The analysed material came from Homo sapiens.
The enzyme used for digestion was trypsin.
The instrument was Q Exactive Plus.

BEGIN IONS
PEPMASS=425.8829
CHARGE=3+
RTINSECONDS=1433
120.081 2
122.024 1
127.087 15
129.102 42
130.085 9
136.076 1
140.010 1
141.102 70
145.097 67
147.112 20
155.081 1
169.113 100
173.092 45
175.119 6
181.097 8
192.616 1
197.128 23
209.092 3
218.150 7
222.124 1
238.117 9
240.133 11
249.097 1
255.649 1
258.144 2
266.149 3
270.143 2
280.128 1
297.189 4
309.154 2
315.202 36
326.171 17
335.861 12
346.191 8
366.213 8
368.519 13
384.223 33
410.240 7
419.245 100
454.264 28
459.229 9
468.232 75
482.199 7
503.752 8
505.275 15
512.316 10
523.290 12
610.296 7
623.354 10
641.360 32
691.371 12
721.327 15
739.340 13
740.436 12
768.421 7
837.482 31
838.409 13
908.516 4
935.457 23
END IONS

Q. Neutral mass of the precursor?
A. A neutral mass of 1274.627 Da follows from (m/z − 1.00728) × 3.

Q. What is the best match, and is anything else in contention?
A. ATPAPVEKS[+79.9663]PAK
Confidence: secure
Other contenders: n/a

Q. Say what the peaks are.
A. y1-H2O (129.102), y1-NH3 (130.085), a2 (145.097), y1 (147.112), b2-H2O (155.081), b2 (173.092), y4-H3PO4 2+ (192.616), internal PV (197.128), y2 (218.150), internal EK-H2O (240.133), internal EK (258.144), internal PAP (266.149), b3 (270.143), y3-H2O (297.189), y3 (315.202), internal PVE (326.171), y10 3+ (368.519), y4-H3PO4 (384.223), y8-H3PO4 2+ (419.245), internal PVEK (454.264), y8-H2O 2+ (459.229), y8 2+ (468.232), y4 (482.199), y9 2+ (503.752), y5-H3PO4 (512.316), y5 (610.296), y6-H3PO4 (641.360), y6-H2O (721.327), y6 (739.340), y7-H3PO4 (740.436), y8-H3PO4 (837.482), y7 (838.409), y9-H3PO4 (908.516), y8 (935.457)